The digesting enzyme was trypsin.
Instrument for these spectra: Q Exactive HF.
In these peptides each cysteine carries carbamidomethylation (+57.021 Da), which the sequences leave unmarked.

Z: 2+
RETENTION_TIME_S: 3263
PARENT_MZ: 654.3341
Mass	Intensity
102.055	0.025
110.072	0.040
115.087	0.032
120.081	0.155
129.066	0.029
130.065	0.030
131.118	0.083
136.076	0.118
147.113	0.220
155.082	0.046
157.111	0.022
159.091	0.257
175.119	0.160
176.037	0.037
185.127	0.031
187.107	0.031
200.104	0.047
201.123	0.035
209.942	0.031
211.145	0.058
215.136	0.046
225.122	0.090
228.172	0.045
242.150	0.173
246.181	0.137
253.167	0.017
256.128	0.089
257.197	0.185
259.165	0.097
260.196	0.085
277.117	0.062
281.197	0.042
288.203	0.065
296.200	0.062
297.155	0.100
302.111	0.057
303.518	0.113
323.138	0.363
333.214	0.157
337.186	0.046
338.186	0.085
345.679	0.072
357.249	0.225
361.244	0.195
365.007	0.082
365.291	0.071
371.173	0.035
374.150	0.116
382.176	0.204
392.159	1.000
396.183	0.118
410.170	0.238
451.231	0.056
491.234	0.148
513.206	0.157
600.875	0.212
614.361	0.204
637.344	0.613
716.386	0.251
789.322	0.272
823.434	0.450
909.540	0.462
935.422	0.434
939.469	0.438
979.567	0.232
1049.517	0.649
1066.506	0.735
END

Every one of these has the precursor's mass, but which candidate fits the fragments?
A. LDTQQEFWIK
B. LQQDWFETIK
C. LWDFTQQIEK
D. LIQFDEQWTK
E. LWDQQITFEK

Answer: B, LQQDWFETIK. The matched b and y ions number 2 for A, 7 for B, 1 for C, 1 for D and 2 for E.

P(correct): 98%
Peak annotations:
E immonium: 102.055
F immonium: 120.081
y1: 147.113
W immonium: 159.091
b2-NH3: 225.122
b2: 242.150
y2: 260.196
y3: 361.244
y5: 637.344
y6: 823.434
y8: 1066.506